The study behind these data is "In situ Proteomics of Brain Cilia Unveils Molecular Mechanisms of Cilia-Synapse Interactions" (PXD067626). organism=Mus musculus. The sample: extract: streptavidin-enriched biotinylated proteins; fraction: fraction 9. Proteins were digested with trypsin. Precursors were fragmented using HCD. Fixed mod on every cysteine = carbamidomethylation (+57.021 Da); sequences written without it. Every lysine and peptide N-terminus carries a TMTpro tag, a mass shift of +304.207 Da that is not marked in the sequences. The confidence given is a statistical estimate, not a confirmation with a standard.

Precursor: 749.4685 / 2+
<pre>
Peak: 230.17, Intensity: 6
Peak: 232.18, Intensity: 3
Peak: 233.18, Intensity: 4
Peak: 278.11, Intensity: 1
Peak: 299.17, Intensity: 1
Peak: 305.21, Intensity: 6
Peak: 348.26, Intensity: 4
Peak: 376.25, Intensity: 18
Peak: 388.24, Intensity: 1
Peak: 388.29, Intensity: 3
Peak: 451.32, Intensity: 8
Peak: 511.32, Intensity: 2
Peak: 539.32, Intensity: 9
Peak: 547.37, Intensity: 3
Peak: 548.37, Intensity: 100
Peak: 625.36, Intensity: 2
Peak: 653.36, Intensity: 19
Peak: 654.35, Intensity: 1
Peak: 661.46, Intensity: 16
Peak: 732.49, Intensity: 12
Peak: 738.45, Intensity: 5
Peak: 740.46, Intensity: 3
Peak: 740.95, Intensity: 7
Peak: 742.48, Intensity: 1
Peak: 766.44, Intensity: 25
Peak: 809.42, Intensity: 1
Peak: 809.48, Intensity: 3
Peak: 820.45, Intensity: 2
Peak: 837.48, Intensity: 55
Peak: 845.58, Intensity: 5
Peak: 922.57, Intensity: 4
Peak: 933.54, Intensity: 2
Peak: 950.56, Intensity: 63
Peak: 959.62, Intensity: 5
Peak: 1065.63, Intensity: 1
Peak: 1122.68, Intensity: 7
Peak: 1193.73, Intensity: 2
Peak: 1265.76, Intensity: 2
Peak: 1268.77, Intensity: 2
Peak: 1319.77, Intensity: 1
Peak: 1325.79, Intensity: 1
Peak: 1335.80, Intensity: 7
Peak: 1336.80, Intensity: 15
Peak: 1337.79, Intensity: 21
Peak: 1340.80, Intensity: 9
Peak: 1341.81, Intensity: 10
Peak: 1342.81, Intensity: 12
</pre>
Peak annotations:
451.32: y1 +K
548.37: y2 +P
661.46: y3 +L
732.49: y4 +A
845.58: y5 +L
959.62: y6 +N
1122.68: y7 +Y
376.25: b1 +A
539.32: b2 +Y
653.36: b3 +N
766.44: b4 +L
837.48: b5 +A
950.56: b6 +L
820.45: b5-17
933.54: b6-17
348.26: a1
511.32: a2
625.36: a3
738.45: a4
809.48: a5
922.57: a6
740.46: prec-18^2+
740.95: prec-17^2+
278.11: internal YN
299.17: internal NLA
305.21: cleaved tag
Top hit: AYNLALPK
How sure: high
Modifications: only the fixed ones
Formula: C58[13C]14H118N12[15N]4O17
Calculated mass: 1496.9212 Da
Error: +0.8 ppm
Share of listed intensity explained: 78%
Bond coverage: 7 of 7
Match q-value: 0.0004
Source protein: Intermembrane lipid transfer protein VPS13C (Vps13c, Q8BX70)
Protein positions: 517-524
Neutral mass: 1496.922 Da